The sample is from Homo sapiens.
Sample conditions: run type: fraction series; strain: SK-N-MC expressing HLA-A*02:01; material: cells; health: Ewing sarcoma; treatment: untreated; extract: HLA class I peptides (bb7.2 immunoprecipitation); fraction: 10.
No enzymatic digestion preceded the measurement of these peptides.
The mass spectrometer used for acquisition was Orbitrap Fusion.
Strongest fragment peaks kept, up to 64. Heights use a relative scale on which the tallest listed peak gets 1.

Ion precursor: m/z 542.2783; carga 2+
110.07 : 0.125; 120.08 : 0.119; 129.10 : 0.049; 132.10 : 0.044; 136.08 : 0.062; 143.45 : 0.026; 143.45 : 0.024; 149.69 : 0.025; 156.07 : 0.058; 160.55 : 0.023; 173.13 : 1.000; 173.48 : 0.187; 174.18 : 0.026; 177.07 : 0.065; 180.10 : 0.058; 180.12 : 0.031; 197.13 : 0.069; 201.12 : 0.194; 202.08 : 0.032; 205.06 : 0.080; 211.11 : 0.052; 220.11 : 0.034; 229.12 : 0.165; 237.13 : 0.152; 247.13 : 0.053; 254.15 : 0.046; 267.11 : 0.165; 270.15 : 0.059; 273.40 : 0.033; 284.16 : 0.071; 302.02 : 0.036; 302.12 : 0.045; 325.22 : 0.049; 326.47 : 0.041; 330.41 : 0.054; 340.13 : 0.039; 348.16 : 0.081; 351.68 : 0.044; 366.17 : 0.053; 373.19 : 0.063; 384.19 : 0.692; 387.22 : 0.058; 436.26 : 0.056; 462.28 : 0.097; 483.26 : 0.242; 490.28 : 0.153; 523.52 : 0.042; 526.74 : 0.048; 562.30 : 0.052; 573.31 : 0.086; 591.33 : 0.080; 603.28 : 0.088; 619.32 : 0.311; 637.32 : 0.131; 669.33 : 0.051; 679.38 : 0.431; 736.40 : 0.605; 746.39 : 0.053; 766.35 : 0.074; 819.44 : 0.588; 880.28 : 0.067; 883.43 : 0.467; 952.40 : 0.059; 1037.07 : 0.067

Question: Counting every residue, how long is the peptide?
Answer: It has 10 residues.

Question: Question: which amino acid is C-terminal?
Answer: It is valine (V).

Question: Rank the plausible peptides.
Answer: SLM(ox)GPVVHEV (99%)

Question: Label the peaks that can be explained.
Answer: {"173.13": "a2", "384.19": "y3", "736.40": "y7", "819.44": "y8-CH4SO", "883.43": "y8", "679.38": "y6", "483.26": "y4", "201.12": "b2", "267.11": "int. HE", "229.12": "y2-H2O", "237.13": "int. VH", "110.07": "imm(H)", "348.16": "b3", "205.06": "int. M(ox)G", "284.16": "b3-CH4SO", "197.13": "int. PV", "177.07": "int. M(ox)G-CO", "366.17": "y3-H2O", "247.13": "y2", "562.30": "int. PVVHE", "254.15": "int. GPV", "302.12": "int. M(ox)GP"}

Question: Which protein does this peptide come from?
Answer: Pericentrin (PCNT, O95613), residues 1754 to 1763.

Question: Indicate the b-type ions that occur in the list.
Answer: b2 and b3.

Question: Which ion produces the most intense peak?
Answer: mz=173.13; ion=a2; description=the first 2 residues (SL), charge 1+, minus CO

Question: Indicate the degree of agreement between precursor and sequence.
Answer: The calculated m/z equals 542.2788; accordingly, the error equals -0.9 ppm.